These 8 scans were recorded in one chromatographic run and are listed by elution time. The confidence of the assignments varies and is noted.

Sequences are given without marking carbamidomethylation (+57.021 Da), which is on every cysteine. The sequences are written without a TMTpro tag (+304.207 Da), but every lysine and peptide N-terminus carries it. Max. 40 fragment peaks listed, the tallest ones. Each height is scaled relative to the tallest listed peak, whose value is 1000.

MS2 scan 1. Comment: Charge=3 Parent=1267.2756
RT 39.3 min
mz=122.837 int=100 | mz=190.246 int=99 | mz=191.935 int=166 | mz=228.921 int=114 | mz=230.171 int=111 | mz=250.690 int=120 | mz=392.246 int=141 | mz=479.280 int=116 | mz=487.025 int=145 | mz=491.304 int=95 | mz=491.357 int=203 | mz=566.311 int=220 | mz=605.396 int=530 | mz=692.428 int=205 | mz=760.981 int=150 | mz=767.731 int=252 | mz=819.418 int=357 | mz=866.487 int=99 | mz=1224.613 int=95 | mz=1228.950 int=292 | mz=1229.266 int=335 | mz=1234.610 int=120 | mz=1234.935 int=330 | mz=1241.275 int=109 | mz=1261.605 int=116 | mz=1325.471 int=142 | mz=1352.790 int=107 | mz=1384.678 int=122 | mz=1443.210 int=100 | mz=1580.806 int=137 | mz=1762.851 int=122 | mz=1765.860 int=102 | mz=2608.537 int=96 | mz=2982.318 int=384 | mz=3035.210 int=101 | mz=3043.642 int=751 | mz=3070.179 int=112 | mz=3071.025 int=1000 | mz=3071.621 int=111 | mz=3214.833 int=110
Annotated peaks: 605.396 y3 +PGK; 692.428 y4 +S; 866.487 y6 +SS; 1384.678 y11; 1580.806 y13 +PV; 392.246 b1 +S; 479.280 b2 +S; 566.311 b3 +S; 819.418 b6-H3PO4; 1234.610 precursor-H3PO4+++; 1261.605 precursor-NH3+++; 1234.935 precursor-H3PO4+++ 13C
Suggested sequence: SSSPSS(+79.97)PAAVNHHSSSDISPVSNESTSSSPGK
Posterior probability: 60%
Other contenders: SSSPS(+79.97)SPAAVNHHSSSDISPVSNESTSSSPGK (confidence 15%); SSSPSSPAAVNHHSSSDIS(+79.97)PVSNESTSSSPGK (confidence 5%)

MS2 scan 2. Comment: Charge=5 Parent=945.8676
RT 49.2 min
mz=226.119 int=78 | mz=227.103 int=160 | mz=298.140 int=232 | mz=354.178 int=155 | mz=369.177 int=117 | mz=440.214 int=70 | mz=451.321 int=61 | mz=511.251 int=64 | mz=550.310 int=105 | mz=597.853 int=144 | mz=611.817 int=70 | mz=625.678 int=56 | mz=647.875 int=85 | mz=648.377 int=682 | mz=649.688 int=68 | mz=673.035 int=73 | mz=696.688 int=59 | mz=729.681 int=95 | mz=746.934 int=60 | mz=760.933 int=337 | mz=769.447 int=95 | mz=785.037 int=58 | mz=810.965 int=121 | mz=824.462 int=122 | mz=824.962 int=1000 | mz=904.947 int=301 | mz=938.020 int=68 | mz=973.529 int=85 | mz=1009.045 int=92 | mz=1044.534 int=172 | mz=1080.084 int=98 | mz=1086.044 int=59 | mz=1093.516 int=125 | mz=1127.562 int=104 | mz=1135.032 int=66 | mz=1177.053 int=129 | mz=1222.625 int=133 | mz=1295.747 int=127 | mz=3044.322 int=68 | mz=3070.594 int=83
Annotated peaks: 451.321 y1 +K; 1222.625 y8; 611.817 y8++; 904.947 y14++; 1093.516 y17++ +PVT(+79.97); 597.853 b5++; 1295.747 b6 +T; 648.377 b6++; 760.933 b8++ +PQ; 824.962 b9++ +Q; 973.529 b12++ +PEA; 1009.045 b13++ +A; 1080.084 b15++ +AA; 1044.534 y17-H3PO4++; 1135.032 y18-H3PO4++; 226.119 internal-PQ; 227.103 internal-PE; 298.140 internal-PEA; 354.178 internal-PQQ; 369.177 internal-PEAA; 440.214 internal-PEAAA; 511.251 internal-PEAAAA
Suggested sequence: KAQEETPQQPEAAAAVTT(+79.97)PVT(+79.97)PAGHSHPETNSNEK
Posterior probability: 85%

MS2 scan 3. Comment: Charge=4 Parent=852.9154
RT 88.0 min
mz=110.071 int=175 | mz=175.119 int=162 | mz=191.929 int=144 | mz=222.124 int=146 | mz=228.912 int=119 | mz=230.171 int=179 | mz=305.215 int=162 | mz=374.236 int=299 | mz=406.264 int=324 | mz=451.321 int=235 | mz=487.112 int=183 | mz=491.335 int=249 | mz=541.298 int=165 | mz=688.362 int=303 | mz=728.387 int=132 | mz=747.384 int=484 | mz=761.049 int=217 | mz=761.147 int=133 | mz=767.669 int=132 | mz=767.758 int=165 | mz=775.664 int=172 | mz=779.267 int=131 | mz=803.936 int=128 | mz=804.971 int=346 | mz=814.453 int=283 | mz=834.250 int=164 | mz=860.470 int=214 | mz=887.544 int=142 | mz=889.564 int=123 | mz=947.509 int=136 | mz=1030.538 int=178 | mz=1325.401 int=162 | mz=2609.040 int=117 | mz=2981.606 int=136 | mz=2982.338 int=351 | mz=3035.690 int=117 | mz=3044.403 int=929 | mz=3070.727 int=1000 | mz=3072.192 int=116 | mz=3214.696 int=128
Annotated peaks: 175.119 y1 +R; 688.362 y6; 761.049 y17+++; 406.264 b1 +T; 747.384 b4 +PED; 860.470 b5 +I; 947.509 b6 +S; 1030.538 b7-H3PO4; 305.215 tag ion
Suggested sequence: TPEDIST(+79.97)PPEGTKPCLQT(+79.97)PVTSER
Posterior probability: 70%
Other contenders: TPEDISTPPEGT(+79.97)KPCLQT(+79.97)PVTSER (confidence 10%)

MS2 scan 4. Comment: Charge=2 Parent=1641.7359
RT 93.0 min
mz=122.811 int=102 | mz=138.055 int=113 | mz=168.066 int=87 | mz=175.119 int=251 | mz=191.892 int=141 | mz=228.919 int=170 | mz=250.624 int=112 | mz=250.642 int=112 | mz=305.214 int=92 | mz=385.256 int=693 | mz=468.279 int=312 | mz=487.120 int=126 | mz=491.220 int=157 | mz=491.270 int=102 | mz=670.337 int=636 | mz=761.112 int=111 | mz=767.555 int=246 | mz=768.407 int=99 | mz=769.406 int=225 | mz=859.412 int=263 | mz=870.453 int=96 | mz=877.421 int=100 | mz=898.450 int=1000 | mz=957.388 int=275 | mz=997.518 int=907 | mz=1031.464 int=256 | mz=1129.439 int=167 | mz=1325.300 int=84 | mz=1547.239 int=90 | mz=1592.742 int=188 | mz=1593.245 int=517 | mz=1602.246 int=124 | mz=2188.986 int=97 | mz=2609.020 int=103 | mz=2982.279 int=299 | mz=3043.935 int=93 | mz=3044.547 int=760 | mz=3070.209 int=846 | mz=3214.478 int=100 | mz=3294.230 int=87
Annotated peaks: 175.119 y1 +R; 385.256 y3 +PL; 957.388 y8; 1129.439 y10 +GD; 468.279 b1 +Y; 670.337 b3 +SD; 769.406 b4 +V; 898.450 b5 +E; 997.518 b6 +V; 859.412 y8-H3PO4; 1031.464 y10-H3PO4; 870.453 a5; 1592.742 precursor-H3PO4++; 305.214 tag ion; 1593.245 precursor-H3PO4++ 13C
Suggested sequence: YSDVEVPASVTGHSFASDGDSGTCS(+79.97)PLR
Posterior probability: 80%
Other contenders: YSDVEVPASVTGHSFASDGDS(+79.97)GTCSPLR (confidence 5%); YSDVEVPASVTGHSFASDGDSGT(+79.97)CSPLR (confidence 5%)

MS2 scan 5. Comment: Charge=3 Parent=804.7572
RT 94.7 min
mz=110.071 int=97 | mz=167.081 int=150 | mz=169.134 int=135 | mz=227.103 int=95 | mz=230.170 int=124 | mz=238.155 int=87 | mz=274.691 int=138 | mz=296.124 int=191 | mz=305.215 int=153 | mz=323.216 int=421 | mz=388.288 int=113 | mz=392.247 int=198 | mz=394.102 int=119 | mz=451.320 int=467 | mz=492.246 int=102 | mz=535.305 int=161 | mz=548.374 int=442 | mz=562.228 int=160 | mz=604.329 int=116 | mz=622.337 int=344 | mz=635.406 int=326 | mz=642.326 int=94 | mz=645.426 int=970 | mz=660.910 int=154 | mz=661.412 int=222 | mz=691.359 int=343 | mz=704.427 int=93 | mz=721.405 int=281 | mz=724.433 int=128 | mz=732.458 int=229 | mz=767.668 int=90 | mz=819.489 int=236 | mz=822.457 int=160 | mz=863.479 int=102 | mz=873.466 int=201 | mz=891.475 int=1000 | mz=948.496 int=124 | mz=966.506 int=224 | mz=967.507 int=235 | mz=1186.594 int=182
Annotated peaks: 451.320 y1 +K; 548.374 y2 +P; 274.691 y2++; 645.426 y3 +P; 323.216 y3++; 732.458 y4 +S; 819.489 y5 +S; 392.247 b1 +S; 691.359 b4 +PSD; 891.475 b6 +LS; 873.466 b6-H2O; 1186.594 b9-H3PO4; 863.479 a6; 227.103 internal-PE; 394.102 internal-PES(+79.97); 305.215 tag ion
Suggested sequence: SPSDLSPES(+79.97)PVLSSPPK
Posterior probability: 95%
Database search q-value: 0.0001

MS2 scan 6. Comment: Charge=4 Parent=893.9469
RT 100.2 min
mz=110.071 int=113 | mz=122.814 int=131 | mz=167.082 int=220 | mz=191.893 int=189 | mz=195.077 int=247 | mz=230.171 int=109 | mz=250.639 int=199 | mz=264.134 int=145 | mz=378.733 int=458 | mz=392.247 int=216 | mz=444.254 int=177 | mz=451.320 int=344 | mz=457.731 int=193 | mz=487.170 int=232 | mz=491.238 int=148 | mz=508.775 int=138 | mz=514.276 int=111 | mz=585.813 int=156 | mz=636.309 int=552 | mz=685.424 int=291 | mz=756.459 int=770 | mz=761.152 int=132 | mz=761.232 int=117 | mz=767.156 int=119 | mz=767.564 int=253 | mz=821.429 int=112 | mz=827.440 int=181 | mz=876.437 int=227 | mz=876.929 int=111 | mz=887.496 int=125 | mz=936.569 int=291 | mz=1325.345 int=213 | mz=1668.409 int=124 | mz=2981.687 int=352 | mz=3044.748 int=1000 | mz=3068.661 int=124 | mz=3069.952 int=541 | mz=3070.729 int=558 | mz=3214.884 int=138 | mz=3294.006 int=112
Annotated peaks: 451.320 y1 +K; 936.569 y6; 876.437 y13++; 392.247 b1 +S; 685.424 b4 +PPV; 756.459 b5 +A; 887.496 b6 +M; 827.440 y13-H3PO4++; 110.071 Imm-H
Suggested sequence: SPPVAMETASTGM(+15.99)AAVPDALDHS(+79.97)PSSTLK
Posterior probability: 85%
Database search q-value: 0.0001

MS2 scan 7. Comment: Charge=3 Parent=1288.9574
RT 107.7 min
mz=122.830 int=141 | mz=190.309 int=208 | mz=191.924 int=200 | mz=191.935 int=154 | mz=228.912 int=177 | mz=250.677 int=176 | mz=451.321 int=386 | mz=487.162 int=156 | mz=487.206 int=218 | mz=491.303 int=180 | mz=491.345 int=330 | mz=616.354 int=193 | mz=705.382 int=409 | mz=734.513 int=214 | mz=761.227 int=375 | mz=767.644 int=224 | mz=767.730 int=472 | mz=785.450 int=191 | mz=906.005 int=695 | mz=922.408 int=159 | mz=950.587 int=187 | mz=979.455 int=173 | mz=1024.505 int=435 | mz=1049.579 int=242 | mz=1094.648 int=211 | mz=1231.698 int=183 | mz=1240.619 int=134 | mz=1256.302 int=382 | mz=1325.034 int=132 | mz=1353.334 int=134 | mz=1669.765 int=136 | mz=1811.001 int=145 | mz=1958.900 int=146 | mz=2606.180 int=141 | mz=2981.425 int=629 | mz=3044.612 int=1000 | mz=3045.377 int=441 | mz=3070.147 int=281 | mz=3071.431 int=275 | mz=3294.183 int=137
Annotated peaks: 451.321 y1 +K; 734.513 y4 +LGI; 950.587 y6 +TD; 1094.648 y8 +GS; 1231.698 y9 +H; 616.354 y9++; 785.450 y12++ +PIQ; 1811.001 y15 +PGS; 906.005 y15++; 1049.579 y18++ +SSI; 705.382 b3 +RED; 1024.505 b6 +GFD; 922.408 b14-H3PO4++; 1256.302 precursor-H3PO4+++
Suggested sequence: REDGFDFS(+79.97)NEADSSIPGSPIQHGSTDLGIK
Posterior probability: 80%

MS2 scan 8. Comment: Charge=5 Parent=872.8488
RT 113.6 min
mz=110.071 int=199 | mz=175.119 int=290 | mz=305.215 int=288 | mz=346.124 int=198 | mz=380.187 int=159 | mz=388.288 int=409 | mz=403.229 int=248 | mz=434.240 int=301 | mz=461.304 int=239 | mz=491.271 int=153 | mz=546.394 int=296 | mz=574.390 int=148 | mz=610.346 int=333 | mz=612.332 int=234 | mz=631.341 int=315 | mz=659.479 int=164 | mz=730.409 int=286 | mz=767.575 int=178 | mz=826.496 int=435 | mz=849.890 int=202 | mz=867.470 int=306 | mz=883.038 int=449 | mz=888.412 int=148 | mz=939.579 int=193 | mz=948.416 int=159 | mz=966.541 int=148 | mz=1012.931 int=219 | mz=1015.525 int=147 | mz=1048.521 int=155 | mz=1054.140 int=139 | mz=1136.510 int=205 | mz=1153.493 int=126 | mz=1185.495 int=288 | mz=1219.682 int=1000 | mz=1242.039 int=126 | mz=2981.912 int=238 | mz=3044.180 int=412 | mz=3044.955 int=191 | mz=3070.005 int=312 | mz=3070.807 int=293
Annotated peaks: 175.119 y1 +R; 403.229 y3 +ID; 631.341 y5 +ID; 730.409 y6 +V; 867.470 y7 +H; 434.240 y7++; 966.541 y8 +V; 1219.682 y11 +PGV; 610.346 y11++; 826.496 y12++ +K; 883.038 y13++ +L; 939.579 y14++ +I; 612.332 b3 +GSY; 888.412 b5 +M(+15.99)E; 948.416 b13++; 1012.931 b14++ +E; 1185.495 b17++ +TED; 1242.039 b18++ +L; 849.890 b12-H3PO4++; 1136.510 b17-H3PO4++; 346.124 internal-TED; 546.394 internal-LK; 659.479 internal-ILK; 110.071 Imm-H; 305.215 tag ion
Suggested sequence: GSYM(+15.99)EVEDNRS(+79.97)QVETEDLILKPGVVHVIDIDR
Posterior probability: 98%
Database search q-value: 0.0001

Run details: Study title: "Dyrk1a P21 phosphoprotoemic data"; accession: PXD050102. Species: Mus musculus. The sample: material: whole brain; time: postnatal day 21; extract: phosphopeptide immunoaffinity enrichment. Digested with trypsin. Acquisition: HCD on Orbitrap Fusion.